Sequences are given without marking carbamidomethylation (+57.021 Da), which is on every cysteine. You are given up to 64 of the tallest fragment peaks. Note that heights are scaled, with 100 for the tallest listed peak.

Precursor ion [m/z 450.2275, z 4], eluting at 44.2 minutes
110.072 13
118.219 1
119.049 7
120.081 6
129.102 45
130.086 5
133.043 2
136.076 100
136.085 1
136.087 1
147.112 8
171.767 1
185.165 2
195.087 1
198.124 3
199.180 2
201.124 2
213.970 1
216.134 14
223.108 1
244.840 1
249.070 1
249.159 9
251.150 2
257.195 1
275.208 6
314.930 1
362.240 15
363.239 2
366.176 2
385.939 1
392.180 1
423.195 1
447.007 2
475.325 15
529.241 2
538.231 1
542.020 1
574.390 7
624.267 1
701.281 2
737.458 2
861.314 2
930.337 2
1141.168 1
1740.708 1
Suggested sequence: LYDLHGDCSYVLSKK 0.99
Formula: C80H124N20O25S | Precursor error: +2.3 ppm | Organism: Homo sapiens | Observed mass: 1796.881 Da | Order not shown by the fragments: L1-D3, L4-S9
Peak identities: 147.112 = y1 +K, 275.208 = y2 +K, 362.240 = y3 +S, 475.325 = y4 +L, 574.390 = y5 +V, 737.458 = y6 +Y, 392.180 = b3 +LYD, 129.102 = y1-H2O, 130.086 = y1-NH3, 257.195 = y2-H2O, 249.159 = a2, 195.087 = HG internal, 198.124 = SK-H2O internal, 201.124 = LS internal, 216.134 = SK internal, 251.150 = LH internal, 366.176 = DLH internal, 423.195 = DLHG internal, 529.241 = YDLH internal, 110.072 = imm(H), 133.043 = imm(C(cam)), 136.076 = imm(Y)

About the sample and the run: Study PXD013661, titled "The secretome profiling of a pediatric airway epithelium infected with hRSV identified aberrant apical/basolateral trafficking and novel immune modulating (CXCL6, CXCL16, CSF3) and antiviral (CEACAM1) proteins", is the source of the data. organism=Homo sapiens. The digest was prepared with trypsin. Mass spectrometer Q Exactive, fragmentation HCD.